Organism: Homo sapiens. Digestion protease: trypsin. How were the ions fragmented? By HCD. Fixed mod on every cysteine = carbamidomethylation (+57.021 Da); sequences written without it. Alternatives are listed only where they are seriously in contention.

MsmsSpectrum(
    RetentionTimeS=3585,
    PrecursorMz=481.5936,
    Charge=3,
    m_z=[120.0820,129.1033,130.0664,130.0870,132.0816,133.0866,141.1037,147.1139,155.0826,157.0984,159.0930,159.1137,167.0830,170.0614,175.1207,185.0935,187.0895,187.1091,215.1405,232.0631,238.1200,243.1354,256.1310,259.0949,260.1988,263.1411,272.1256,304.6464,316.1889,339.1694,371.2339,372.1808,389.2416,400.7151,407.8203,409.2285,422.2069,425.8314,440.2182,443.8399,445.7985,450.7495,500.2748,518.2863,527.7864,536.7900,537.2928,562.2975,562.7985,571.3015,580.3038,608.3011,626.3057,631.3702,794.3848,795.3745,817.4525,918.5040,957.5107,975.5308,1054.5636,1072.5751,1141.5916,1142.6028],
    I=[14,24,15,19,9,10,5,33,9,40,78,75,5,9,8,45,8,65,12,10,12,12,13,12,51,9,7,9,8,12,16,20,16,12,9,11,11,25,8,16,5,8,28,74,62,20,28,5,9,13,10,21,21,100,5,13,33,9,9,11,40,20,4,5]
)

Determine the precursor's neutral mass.
1441.759 Da, the result of (m/z minus 1.00728) times 3.

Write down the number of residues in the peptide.
Length: 13 residues.

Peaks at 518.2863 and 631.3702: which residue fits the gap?
Difference 113.0839, in line with leucine or isoleucine (L/I) (residue mass 113.0841).

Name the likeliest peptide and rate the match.
VSPSPGTWLEEIK
Certainty: 0.99

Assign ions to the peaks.
129.1033 = y1-H2O, 130.0870 = y1-NH3, 147.1139 = y1, 155.0826 = internal-PG, 157.0984 = internal-SP-CO, 159.0930 = W immonium, 159.1137 = a2, 167.0830 = internal-SP-H2O, 185.0935 = internal-SP, 187.1091 = b2, 215.1405 = internal-LE-CO, 238.1200 = internal-PGT-H2O, 243.1354 = internal-LE, 256.1310 = internal-PGT, 259.0949 = internal-EE, 260.1988 = y2, 272.1256 = internal-SPS, 316.1889 = y5²⁺, 339.1694 = internal-PSPG, 371.2339 = y3-H2O, 372.1808 = internal-LEE, 389.2416 = y3, 400.7151 = y6-NH3²⁺, 409.2285 = y6²⁺, 440.2182 = internal-PSPGT, 450.7495 = y7-H2O²⁺, 500.2748 = y4-H2O, 518.2863 = y4, 527.7864 = y9-H2O²⁺, 536.7900 = y9²⁺, 571.3015 = y10-H2O²⁺, 580.3038 = y10²⁺, 631.3702 = y5, 794.3848 = b8-H2O, 817.4525 = y6, 918.5040 = y7, 957.5107 = y8-H2O, 975.5308 = y8, 1054.5636 = y9-H2O, 1072.5751 = y9, 1141.5916 = y10-H2O, 1142.6028 = y10-H2O 13C